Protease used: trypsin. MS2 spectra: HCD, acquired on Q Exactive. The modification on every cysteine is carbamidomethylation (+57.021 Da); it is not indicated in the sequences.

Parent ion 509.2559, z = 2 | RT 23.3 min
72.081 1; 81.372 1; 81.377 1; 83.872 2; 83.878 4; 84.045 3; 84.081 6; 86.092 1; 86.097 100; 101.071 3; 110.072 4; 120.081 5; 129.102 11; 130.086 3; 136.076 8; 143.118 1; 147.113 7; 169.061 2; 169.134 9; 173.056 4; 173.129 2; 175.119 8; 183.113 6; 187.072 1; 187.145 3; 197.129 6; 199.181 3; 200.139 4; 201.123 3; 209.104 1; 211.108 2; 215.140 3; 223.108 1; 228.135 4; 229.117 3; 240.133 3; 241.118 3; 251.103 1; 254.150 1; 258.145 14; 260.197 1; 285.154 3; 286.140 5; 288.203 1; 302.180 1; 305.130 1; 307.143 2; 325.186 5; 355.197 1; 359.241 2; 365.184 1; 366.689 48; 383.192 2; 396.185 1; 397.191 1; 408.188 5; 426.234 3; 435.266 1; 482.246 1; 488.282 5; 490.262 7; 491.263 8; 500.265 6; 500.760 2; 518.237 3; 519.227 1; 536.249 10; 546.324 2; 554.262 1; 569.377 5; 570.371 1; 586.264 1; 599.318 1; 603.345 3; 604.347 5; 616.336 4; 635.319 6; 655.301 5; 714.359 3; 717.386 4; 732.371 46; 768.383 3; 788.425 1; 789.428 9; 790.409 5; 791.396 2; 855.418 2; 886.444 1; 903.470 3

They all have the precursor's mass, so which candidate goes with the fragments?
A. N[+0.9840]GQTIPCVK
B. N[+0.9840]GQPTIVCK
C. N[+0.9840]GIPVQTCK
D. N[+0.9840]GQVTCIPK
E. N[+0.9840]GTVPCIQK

C, N[+0.9840]GIPVQTCK.

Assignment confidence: very high, 98%
Explained peaks:
Imm-L/I 86.097
y6++ 366.689
y6 732.371
a3 258.145
y1-H2O 129.102
y4 536.249
int(PV-CO) 169.134
y1 147.113
Imm-K-NH3 84.081
y5 635.319
int(PV) 197.129
y3 408.188
b3 286.140
int(PVQ) 325.186
int(VQ-CO) 200.139
b2 173.056
int(VQ) 228.135
Imm-Q 101.071
y1-NH3 130.086
int(PVQT) 426.234
y6-H2O 714.359
y4-H2O 518.237
Imm-Q-NH3 84.045
y2 307.143
b4 383.192
y4-NH3 519.227
Imm-V 72.081
int(PVQTC) 586.264
a4 355.197
b4-H2O 365.184